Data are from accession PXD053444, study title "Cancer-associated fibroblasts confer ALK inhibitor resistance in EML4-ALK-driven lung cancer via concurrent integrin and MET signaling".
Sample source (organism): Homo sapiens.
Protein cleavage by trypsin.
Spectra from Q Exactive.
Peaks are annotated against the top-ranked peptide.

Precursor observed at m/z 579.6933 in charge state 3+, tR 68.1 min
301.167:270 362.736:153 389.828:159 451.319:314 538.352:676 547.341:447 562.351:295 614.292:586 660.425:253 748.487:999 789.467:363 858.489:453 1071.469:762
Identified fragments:
m/z 451.319: y_1
m/z 538.352: y_2
m/z 748.487: y_4
m/z 547.341: b_2
m/z 660.425: b_3
m/z 789.467: b_4
m/z 858.489: b_5-H2O
Peptide call: [+304.2071]-ELLESLPLSK[+304.2071] [99%]
Modified residues: a TMTpro tag on the N-terminus and a TMTpro tag on K10 | Elemental formula: C67[13C]14H139N13[15N]4O23 | Theoretical neutral mass: 1736.0581 Da | Bonds covered: 6 of 9 | From protein: Cell division cycle protein 16 homolog (CDC16, Q13042) | Species: Homo sapiens